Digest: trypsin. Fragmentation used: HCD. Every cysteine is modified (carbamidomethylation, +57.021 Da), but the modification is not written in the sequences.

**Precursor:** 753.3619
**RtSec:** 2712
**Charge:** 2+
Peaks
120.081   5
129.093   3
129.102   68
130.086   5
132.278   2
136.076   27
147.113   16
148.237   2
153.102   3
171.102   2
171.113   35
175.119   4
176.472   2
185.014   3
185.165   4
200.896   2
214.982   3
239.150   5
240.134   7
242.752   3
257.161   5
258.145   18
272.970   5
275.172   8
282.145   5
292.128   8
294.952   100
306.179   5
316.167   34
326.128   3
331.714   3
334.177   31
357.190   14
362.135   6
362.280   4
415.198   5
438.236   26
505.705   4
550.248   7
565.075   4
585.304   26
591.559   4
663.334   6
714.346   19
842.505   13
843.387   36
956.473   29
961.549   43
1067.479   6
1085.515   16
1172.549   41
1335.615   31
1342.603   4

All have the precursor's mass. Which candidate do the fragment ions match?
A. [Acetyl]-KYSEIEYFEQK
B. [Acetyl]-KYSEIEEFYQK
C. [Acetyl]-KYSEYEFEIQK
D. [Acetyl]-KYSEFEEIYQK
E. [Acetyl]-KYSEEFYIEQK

Result: B, [Acetyl]-KYSEIEEFYQK. Matched fragment ions of the b and y series: 12 for A, 14 for B, 9 for C, 10 for D and 9 for E.

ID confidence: confident
Assignments: 147.113 (y1), 275.172 (y2), 438.236 (y3), 585.304 (y4), 714.346 (y5), 843.387 (y6), 956.473 (y7), 1085.515 (y8), 1172.549 (y9), 1335.615 (y10), 171.113 (b1), 334.177 (b2), 550.248 (b4), 663.334 (b5), 129.102 (y1-H2O), 130.086 (y1-NH3), 257.161 (y2-H2O), 258.145 (y2-NH3), 316.167 (b2-H2O), 306.179 (a2), 292.128 (internal YQ), 120.081 (immonium F), 136.076 (immonium Y)